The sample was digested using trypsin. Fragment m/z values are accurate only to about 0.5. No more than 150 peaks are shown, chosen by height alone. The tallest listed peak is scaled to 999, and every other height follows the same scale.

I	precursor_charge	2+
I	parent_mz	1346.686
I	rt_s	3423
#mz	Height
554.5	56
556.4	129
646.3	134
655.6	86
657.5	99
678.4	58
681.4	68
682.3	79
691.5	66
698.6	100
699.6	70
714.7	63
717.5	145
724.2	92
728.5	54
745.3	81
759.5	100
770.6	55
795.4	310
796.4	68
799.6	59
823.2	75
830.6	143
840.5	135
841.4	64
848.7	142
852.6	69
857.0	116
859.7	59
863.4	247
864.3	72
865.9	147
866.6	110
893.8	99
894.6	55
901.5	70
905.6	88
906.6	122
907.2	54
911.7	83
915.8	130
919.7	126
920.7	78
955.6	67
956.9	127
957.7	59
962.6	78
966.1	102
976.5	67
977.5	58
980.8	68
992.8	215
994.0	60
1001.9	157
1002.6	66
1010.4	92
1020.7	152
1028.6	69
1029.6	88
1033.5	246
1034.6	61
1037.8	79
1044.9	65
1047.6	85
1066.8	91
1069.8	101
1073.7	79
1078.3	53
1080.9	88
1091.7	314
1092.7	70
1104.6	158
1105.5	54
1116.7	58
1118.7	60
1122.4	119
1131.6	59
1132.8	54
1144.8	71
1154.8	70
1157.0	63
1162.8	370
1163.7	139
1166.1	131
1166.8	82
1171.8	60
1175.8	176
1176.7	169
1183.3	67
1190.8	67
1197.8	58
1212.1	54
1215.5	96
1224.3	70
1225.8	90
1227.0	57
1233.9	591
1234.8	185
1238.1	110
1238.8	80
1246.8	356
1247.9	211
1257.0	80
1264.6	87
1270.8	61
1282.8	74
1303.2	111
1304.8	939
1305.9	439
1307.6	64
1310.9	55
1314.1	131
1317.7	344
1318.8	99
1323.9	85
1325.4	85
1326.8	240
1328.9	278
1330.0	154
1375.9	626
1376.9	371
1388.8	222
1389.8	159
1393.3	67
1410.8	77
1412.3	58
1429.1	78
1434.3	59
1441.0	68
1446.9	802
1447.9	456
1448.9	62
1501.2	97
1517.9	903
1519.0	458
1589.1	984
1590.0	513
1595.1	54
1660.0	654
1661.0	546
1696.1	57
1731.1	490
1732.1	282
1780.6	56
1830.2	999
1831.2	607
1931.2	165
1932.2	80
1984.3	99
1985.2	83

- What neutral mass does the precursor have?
  That works out to 2691.357 Da: (m/z − 1.00728) × 2.

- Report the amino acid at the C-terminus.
  Tyrosine (Y).

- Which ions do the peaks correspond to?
  a7 678.4, y6 691.5, b17^2+ 724.2, b8-H2O 759.5, b19^2+ 795.4, b9-H2O or b20^2+ 830.6, b9 848.7, y8 863.4, y8 isotope 864.3, b10-H2O 901.5, b22^2+ 915.8, b10 919.7, b10 isotope 920.7, y9 962.6, a11 or b24-H2O^2+ 992.8, b24^2+ 1001.9, b11 1020.7, y10 1033.5, y10 isotope 1034.6, b12-H2O 1073.7, b26^2+ 1080.9, b12 1091.7, b12 isotope 1092.7, y11 1104.6, y11 isotope 1105.5, b13-H2O 1144.8, b13 1162.8, b13 isotope 1163.7, y12 1175.8, b14 1233.9, b14 isotope 1234.8, y13 1246.8, y13 isotope 1247.9, b15 1304.8, b15 isotope 1305.9, y14 1317.7, y14 isotope 1318.8, b16 1375.9, b16 isotope 1376.9, y15 1388.8, y15 isotope 1389.8, b17 1446.9, b17 isotope 1447.9, b18 1517.9, b18 isotope 1519.0, b19 1589.1, b19 isotope 1590.0, b20 1660.0, b20 isotope 1661.0, b21 1731.1, b21 isotope 1732.1, b22 1830.2, b22 isotope 1831.2, b23 1931.2, b23 isotope 1932.2, b24-H2O 1984.3, b24-H2O isotope 1985.2

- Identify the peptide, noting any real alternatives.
  HLLPTSGAAATAAAAAAAAAAVTAASTSYY, probability 0.99

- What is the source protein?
  RNA-binding protein 4 (RBM4, Q9BWF3), residues 275 to 304.

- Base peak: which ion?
  m/z 1830.2: b22, the first 22 residues (HLLPTSGAAATAAAAAAAAAAV), charge 1+.

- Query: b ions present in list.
  b9, b10, b11, b12, b13, b14, b15, b16, b17, b18, b19, b20, b21, b22, b23, b24 and b26.

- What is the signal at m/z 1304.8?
  The peak at m/z 1304.8 is b15: the first 15 residues (HLLPTSGAAATAAAA), charge 1+.